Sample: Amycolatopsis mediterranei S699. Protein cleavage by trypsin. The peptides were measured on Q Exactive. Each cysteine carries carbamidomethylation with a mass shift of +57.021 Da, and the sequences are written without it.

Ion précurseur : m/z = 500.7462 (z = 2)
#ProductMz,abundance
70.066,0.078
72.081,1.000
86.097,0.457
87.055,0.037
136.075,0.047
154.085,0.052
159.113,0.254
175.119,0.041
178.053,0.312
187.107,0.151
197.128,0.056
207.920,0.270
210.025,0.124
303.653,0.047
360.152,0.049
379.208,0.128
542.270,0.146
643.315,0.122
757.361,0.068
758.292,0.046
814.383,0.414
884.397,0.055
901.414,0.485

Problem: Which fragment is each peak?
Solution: y1 +R (175.119); y3 +FG (379.208); y4 +Y (542.270); y5 +T (643.315); y6 +N (757.361); y7 +G (814.383); y8 +S (901.414); b2 +VS (187.107); a2 (159.113); SGNT internal (360.152); V immonium (72.081); N immonium (87.055); Y immonium (136.075)

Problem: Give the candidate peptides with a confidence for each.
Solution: VSGNTYFGR
Confidence: 99%

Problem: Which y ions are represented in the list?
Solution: y1, y3, y4, y5, y6, y7 and y8.

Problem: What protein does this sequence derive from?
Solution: Glycosyl transferase (RAM_01175, A0A9R0U5N7), residues 73 to 81.

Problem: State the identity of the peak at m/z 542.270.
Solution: The signal at m/z 542.270 is annotated y4: the last 4 residues (YFGR), charge 1+.